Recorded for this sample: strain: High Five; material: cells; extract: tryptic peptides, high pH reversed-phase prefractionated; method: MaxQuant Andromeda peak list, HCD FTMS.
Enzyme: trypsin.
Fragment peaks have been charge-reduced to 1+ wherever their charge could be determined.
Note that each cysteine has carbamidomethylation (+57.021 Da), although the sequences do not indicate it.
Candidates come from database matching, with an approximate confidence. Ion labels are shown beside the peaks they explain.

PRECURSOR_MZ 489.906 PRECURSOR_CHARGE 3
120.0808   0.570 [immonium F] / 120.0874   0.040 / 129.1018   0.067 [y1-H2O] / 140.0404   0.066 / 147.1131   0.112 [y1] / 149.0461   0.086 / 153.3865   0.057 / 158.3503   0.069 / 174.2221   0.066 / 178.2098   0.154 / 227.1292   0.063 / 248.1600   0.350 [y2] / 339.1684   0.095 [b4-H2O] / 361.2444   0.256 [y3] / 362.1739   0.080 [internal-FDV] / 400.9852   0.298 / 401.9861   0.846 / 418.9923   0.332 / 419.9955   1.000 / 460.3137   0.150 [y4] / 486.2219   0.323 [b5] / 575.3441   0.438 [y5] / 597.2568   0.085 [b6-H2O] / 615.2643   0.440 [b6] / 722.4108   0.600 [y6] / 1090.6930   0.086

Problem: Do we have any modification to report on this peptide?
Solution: Modifications to report: none.

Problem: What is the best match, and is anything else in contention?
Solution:
  SPTAEEMFDVLTK: 99%

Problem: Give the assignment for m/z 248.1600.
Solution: Ion y2 is the peak at m/z 248.1600: the last 2 residues (TK), charge 1+.

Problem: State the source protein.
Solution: Transcription elongation factor SPT6 (LOC113502227, A0A7E5WFP0, Trichoplusia ni), residues 1141 to 1153.

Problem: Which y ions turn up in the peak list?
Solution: y1, y2, y3, y4, y5 and y6.